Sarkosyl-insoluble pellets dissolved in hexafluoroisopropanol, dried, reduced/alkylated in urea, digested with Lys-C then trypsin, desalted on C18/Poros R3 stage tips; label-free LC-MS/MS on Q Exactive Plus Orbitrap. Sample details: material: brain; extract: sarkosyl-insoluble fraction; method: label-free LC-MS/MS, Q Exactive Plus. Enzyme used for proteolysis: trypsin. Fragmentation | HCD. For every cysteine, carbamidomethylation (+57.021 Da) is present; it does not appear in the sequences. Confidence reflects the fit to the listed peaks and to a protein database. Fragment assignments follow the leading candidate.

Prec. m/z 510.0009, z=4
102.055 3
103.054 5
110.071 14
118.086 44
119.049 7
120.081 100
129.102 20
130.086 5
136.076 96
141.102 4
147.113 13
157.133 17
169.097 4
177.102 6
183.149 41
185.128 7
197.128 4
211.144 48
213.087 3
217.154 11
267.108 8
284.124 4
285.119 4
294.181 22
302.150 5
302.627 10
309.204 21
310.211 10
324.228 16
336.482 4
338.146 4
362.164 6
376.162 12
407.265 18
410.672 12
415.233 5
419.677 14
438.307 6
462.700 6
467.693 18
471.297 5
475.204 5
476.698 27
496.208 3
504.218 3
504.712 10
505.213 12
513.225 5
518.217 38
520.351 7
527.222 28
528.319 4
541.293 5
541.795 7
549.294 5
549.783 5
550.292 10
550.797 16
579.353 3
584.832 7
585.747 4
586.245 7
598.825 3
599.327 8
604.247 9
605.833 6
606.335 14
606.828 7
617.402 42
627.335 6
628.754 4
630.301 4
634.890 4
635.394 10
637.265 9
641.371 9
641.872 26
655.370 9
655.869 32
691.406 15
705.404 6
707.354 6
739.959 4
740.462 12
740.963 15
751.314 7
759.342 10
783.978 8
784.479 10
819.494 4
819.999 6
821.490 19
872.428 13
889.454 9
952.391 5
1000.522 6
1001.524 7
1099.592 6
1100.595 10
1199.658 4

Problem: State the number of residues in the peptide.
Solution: Residue count: 17.

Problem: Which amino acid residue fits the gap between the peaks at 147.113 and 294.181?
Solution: The observed gap, 147.068, agrees with the residue mass of phenylalanine (F), 147.068.

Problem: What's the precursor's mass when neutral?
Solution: 2035.974 Da, where the mass equals 4 times (m/z − 1.00728).

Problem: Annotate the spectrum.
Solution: imm E 102.055 | imm H 110.071 | imm F 120.081 | y(1)-H2O 129.102 | y(1)-NH3 130.086 | imm Y 136.076 | y(1) 147.113 | int. PI-CO 183.149 | int. PI 211.144 | b(2) 267.108 | y(2) 294.181 | int. GFP 302.150 | b(5)++ 302.627 | y(5)++ 309.204 | int. PII 324.228 | b(3) 338.146 | b(6)++ 376.162 | y(3) 407.265 | b(7)-H2O++ 410.672 | int. GFPI 415.233 | b(7)++ 419.677 | b(8)-H2O++ 467.693 | int. FPII 471.297 | b(4) 475.204 | b(8)++ 476.698 | b(9)-H2O++ 518.217 | y(4) 520.351 | b(9)++ 527.222 | b(5) 604.247 | y(5) 617.402 | b(11)-NH3++ 628.754 | b(11)++ 637.265 | b(6) 751.314 | y(7) 821.490 | b(8) 952.391

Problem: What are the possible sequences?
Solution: {"HEAHEFSNTYGFPIIFK": 0.99}

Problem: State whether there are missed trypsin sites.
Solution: No, none.

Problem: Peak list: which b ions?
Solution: b2, b3, b4, b5, b6, b7, b8, b9 and b11.

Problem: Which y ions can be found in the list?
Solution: y1, y2, y3, y4, y5 and y7.